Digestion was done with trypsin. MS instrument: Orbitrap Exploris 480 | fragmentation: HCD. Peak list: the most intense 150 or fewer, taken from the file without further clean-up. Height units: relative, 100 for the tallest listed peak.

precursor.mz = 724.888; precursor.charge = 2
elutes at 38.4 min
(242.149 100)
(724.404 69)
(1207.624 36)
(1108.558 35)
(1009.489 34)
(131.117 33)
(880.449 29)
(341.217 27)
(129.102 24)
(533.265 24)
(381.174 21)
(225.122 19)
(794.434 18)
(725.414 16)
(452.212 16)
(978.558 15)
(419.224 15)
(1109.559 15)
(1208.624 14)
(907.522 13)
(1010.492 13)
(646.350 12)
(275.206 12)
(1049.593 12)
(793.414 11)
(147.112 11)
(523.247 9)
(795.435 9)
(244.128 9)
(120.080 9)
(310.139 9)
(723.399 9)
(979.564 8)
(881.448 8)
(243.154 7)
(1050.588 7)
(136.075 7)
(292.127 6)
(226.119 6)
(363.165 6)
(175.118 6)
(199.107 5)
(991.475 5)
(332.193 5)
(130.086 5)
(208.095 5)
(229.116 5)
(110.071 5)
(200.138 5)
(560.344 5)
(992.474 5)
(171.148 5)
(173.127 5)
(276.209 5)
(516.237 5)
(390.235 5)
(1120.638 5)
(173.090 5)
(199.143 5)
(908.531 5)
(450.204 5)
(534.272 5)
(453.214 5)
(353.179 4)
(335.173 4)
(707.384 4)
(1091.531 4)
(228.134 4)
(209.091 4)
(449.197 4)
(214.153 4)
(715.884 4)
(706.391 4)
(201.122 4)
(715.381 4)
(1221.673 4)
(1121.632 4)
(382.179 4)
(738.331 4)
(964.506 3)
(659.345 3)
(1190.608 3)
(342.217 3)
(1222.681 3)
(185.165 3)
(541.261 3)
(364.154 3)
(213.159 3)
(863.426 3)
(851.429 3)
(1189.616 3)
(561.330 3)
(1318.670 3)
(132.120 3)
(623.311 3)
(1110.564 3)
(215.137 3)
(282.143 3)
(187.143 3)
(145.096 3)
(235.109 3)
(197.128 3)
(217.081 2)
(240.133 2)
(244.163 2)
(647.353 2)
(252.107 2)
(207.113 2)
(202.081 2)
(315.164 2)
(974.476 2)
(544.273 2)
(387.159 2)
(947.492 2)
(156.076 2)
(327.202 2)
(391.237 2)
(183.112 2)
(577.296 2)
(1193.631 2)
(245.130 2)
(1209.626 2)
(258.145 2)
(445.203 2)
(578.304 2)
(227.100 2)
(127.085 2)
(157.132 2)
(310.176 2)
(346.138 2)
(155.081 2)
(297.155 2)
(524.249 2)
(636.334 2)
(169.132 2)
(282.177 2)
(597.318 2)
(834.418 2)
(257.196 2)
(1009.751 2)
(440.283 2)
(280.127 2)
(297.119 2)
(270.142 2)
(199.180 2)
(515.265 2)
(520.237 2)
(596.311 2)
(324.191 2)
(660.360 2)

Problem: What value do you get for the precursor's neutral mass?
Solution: A neutral mass of 1447.761 Da follows from (m/z − 1.00728) × 2.

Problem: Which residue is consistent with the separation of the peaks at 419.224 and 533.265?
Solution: gap=114.041; residue=asparagine (N); residue mass=114.043

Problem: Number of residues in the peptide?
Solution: Peptide length = 13 residues.

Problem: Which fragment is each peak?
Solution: y(1) +K (147.112), y(3) +GQ (332.193), y(4) +S (419.224), y(5) +N (533.265), y(6) +I (646.350), y(7) +F (793.414), y(8) +S (880.449), y(9) +E (1009.489), y(10) +V (1108.558), y(11) +V (1207.624), b(2) +LQ (242.149), b(3) +V (341.217), b(4) +V (440.283), y(1)-H2O (129.102), y(1)-NH3 (130.086), y(2)-NH3 (258.145), y(3)-NH3 (315.164), y(5)-NH3 (516.237), y(8)-NH3 (863.426), y(9)-H2O (991.475), y(10)-NH3 (1091.531), y(11)-H2O (1189.616), y(11)-NH3 (1190.608), y(12)-NH3 (1318.670), y(12)-H2O 2+ (659.345), b(2)-NH3 (225.122), b(3)-NH3 (324.191), a(2) (214.153), prec-H2O 2+ (715.884), int VV-CO (171.148), int VV (199.143), int QV-CO (200.138), int VE-CO (201.122), int NS (202.081), int SF-CO (207.113), int ES (217.081), int QV (228.134), int VE (229.116), int SF (235.109), int QVV (327.202), int NSGQ (387.159), F immonium (120.080), b(2) 13C (243.154), b(3) 13C (342.217), y(5) 13C (534.272), y(6) 13C (647.353), y(8) 13C (881.448), y(9)-H2O 13C (992.474), y(9) 13C (1010.492), y(10) 13C (1109.559), y(10) 13C2 (1110.564), y(11) 13C (1208.624), y(11) 13C2 (1209.626)

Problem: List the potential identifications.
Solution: LQVVESFINSGQK - high

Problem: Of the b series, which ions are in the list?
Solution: b2, b3 and b4.

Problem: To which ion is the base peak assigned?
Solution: The ion at m/z 242.149 is b(2), corresponding to the first 2 residues (LQ), charge 1+.